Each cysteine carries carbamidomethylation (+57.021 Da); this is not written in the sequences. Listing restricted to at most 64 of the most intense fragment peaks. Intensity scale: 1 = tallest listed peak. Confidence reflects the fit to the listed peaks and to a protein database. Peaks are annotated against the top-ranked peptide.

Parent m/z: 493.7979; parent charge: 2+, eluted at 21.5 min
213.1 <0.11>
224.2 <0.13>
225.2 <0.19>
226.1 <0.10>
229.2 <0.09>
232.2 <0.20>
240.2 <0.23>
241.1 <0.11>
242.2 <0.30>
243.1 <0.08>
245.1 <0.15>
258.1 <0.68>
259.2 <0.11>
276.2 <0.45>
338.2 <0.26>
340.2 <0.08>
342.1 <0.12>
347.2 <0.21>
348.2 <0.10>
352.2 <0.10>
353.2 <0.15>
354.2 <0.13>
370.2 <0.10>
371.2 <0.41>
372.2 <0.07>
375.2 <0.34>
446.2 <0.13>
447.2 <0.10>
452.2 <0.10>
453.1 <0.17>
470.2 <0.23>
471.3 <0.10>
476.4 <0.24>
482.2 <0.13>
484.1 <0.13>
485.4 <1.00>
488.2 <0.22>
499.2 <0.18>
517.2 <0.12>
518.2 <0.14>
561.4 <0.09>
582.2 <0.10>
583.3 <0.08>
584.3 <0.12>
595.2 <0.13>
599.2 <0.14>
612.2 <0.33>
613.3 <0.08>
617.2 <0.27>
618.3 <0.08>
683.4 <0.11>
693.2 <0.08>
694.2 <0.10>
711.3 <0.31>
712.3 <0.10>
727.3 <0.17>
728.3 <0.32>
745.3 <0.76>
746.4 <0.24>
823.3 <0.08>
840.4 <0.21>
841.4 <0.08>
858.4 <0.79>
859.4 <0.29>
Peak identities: 276.2 is y2 +EK | 375.2 is y3 +V | 488.2 is y4 +I | 617.2 is y5 +E | 745.3 is y6 +Q | 858.4 is y7 +L | 242.2 is b2 +KL | 370.2 is b3 +Q | 499.2 is b4 +E | 612.2 is b5 +I | 711.3 is b6 +V | 840.4 is b7 +E | 470.2 is y4-H2O | 599.2 is y5-H2O | 727.3 is y6-H2O | 728.3 is y6-NH3 | 352.2 is b3-H2O | 353.2 is b3-NH3 | 595.2 is b5-NH3 | 823.3 is b7-NH3 | 342.1 is a3 | 471.3 is y4-H2O isotope | 613.3 is b5 isotope | 618.3 is y5 isotope | 712.3 is b6 isotope | 746.4 is y6 isotope | 859.4 is y7 isotope
Ranking:
  KLQEIVEK [high, 99%]
Theoretical neutral mass: 985.5808 Da
Precursor mass error: +0.5 ppm
Matched intensity: 50%
Backbone bonds with an ion: 7 of 7
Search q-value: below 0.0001
Protein match: Phosphate import ATP-binding protein PstB 1 (pstB1, P46342)
Position in protein: 128-135
Observed mass: 985.581 Da

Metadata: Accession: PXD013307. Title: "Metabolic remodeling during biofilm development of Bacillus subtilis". The material is from Bacillus subtilis subsp. subtilis NCIB 3610 = ATCC 6051 = DSM 10. Experimental condition: strain: NCIB 3610; material: pellicle biofilm cells; time: 28 h. Proteolysis was carried out with trypsin. Dissociation method: HCD. Fragment tolerance: 0.5 m/z.